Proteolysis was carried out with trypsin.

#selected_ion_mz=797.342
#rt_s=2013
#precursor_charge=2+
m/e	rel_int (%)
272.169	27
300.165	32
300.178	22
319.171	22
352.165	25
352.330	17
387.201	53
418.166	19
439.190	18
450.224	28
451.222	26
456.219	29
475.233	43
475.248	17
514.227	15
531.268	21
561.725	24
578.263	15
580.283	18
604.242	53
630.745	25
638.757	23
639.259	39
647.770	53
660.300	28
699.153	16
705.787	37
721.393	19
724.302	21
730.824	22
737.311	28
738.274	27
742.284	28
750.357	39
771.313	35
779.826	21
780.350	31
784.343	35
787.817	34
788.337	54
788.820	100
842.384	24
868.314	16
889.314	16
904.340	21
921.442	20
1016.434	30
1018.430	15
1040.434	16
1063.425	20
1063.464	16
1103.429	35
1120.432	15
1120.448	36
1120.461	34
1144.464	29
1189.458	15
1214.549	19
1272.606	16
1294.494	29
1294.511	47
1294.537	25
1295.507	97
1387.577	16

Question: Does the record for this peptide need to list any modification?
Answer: Yes. To be listed: phosphorylation on Y7.

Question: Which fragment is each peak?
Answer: 300.165 = b2+, 319.171 = y3+, 387.201 = b3+, 456.219 = b4-H2O+, 578.263 = y5+, 604.242 = y10++, 638.757 = y11-H2O++, 660.300 = b6+, 788.337 = parent-H2O++, 788.820 = parent-NH3++, 1063.425 = y8+, 1103.429 = y9-NH3+, 1120.448 = y9+, 1144.464 = b9+, 1189.458 = y10-H2O+, 1294.511 = y11+

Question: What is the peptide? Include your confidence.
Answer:
#1 WISSGEY[Phospho]IQMSGR | 98%

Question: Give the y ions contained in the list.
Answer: y3, y5, y8, y9, y10 and y11.

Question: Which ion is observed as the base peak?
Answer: Ion: parent-NH3++. m/z: 788.820. Corresponds to the whole peptide after loss of ammonia.

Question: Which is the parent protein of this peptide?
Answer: Exosome RNA helicase MTR4 (MTREX, P42285), residues 511 to 523.